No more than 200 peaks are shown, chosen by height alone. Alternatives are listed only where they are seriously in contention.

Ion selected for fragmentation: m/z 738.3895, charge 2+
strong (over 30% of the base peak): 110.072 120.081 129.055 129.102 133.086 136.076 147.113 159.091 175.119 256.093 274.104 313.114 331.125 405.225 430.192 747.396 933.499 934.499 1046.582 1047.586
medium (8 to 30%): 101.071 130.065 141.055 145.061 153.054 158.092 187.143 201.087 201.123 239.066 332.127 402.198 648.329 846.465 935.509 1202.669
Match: (+57.02)-DTGVISVVTSGLDR (0.70)
Neutral mass: 1474.764 Da
Peak annotations: 175.119 is y1 +R, 648.329 is y6, 747.396 is y7 +V, 846.465 is y8 +V, 933.499 is y9 +S, 1046.582 is y10 +I, 1202.669 is y12 +GV, 274.104 is b2 +(+57.02)-DT, 331.125 is b3 +G, 430.192 is b4 +V, 158.092 is y1-NH3, 256.093 is b2-H2O, 313.114 is b3-H2O, 145.061 is a1, 402.198 is a4, 201.123 is int(IS), 332.127 is b3 isotope, 934.499 is y9 isotope, 935.509 is y9 2nd isotope, 1047.586 is y10 isotope

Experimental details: Material from Rattus norvegicus was analysed. The sample was digested using trypsin.